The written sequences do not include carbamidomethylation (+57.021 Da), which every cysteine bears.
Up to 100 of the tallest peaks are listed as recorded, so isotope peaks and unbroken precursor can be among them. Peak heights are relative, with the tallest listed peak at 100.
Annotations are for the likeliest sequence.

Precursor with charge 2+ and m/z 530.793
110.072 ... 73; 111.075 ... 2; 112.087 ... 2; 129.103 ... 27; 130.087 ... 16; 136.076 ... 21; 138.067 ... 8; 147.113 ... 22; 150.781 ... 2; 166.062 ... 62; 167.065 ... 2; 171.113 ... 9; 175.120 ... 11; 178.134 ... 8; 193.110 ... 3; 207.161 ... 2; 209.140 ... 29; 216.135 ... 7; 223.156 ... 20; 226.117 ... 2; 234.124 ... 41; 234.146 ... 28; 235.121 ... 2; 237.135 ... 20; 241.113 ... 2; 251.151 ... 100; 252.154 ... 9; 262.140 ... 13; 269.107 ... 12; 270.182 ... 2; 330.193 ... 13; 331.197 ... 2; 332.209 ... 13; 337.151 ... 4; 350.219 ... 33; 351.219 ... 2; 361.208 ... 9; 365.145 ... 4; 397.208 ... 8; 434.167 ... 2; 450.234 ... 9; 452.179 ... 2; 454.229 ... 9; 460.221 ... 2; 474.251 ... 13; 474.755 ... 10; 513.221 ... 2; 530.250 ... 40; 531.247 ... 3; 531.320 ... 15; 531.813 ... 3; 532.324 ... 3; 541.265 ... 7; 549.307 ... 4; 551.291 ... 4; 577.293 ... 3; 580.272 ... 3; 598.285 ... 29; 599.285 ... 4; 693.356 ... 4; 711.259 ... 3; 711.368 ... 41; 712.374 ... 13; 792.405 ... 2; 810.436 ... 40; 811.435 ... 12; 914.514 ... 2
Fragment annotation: 147.113 y1 | 234.146 y2 | 397.208 y3 | 454.229 y4 | 541.265 y5 | 598.285 y6 | 711.368 y7 | 810.436 y8 | 474.251 y9(2+) | 251.151 b2 | 350.219 b3 | 129.103 y1-18 | 130.087 y1-17 | 216.135 y2-18 | 580.272 y6-18 | 693.356 y7-18 | 332.209 b3-18 | 223.156 a2 | 171.113 internal-LG | 209.140 internal-HV-28 | 237.135 internal-HV | 270.182 internal-VLG | 365.145 internal-GSGY | 110.072 imm. H | 136.076 imm. Y | 111.075 imm. H 13C | 252.154 b2 13C | 351.219 b3 13C | 474.755 y9(2+) 13C | 599.285 y6 13C | 712.374 y7 13C | 811.435 y8 13C
Suggested sequence: IHVLGSGYSK
Confidence in the match: 0.99
Modified residues: none | Elemental formula: C48H77N13O14 | Matched intensity: 68% | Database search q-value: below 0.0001 | From protein: Sec14 cytosolic factor (NCU02263, Q7S5A2) | Observed mass: 1059.571 Da

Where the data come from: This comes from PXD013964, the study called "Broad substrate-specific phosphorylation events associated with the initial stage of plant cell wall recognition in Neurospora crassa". The sample derives from Neurospora crassa. The sample: strain: FGSC 2489; genotype: wild type; medium: Vogel's salts, pre-grown on 2% sucrose; treatment: D-xylose; dose: 2 mM; time: 2 minute. Proteins were cut into peptides with trypsin. Mass spectrometer used: Q Exactive.